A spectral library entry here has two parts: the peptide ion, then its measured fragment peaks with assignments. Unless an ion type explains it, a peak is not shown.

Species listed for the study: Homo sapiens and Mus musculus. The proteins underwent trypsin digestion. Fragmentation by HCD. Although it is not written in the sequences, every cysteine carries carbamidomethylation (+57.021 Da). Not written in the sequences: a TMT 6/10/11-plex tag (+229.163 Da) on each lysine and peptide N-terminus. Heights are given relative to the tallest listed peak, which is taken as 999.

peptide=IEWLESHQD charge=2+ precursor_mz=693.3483
{110.071, 999} = imm H; {134.044, 61} = y1; {230.170, 611} = tag ion; {244.093, 393} = y2-H2O; {245.076, 261} = y2-NH3; {262.103, 197} = y2; {315.258, 129} = a1; {343.253, 232} = b1; {353.154, 54} = int SHQ; {399.162, 196} = y3
{444.300, 57} = a2; {472.296, 408} = b2; {486.192, 57} = y4; {562.803, 65} = b7++; {658.375, 412} = b3; {771.454, 282} = b4; {900.501, 490} = b5; {969.514, 205} = b6-H2O; {987.528, 298} = b6
Est. probability: 99%

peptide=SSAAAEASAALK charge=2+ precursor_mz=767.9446
{230.170, 999} = tag ion; {289.207, 101} = a1; {317.203, 146} = b1; {376.276, 568} = y1; {404.234, 111} = b2; {447.274, 95} = a3; {475.274, 264} = b3; {489.359, 201} = y2; {518.316, 59} = a4; {546.309, 274} = b4
{560.395, 125} = y3; {617.348, 162} = b5; {631.433, 93} = y4; {718.461, 120} = y5; {746.389, 265} = b6; {758.939, 86} = p-H2O++; {789.502, 149} = y6; {817.427, 150} = b7; {904.460, 146} = b8; {918.536, 69} = y7
{957.480, 88} = b9-H2O; {975.496, 143} = b9; {989.572, 73} = y8; {1046.534, 175} = b10; {1060.610, 102} = y9; {1131.656, 52} = y10; {1159.609, 66} = b11
Est. probability: 99%